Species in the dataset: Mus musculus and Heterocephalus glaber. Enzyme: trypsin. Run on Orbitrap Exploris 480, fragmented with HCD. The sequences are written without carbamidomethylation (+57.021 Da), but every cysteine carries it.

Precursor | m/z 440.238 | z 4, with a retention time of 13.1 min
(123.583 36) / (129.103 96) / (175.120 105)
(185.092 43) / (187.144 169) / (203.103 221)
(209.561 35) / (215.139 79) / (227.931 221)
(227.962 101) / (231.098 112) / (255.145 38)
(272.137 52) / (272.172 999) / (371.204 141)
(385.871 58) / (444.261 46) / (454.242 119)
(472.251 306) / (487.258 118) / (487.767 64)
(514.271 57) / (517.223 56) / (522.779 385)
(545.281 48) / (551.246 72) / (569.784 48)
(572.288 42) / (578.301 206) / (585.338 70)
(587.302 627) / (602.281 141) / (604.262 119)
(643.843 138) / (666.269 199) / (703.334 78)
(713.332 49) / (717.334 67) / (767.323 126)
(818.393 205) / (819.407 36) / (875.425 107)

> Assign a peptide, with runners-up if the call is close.
RDVTLEASRENSKPR [confident, 99%]

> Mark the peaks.
175.12 = y1 | 272.17 = y2 | 487.26 = y8++ | 522.78 = y9++ | 587.30 = y10++ | 643.84 = y11++ | 272.14 = b2 | 371.20 = b3 | 472.25 = b4 | 585.34 = b5 | 255.15 = y2-NH3 | 514.27 = y9-NH3++ | 578.30 = y10-H2O++ | 454.24 = b4-H2O | 187.14 = int TL-CO | 215.14 = int TL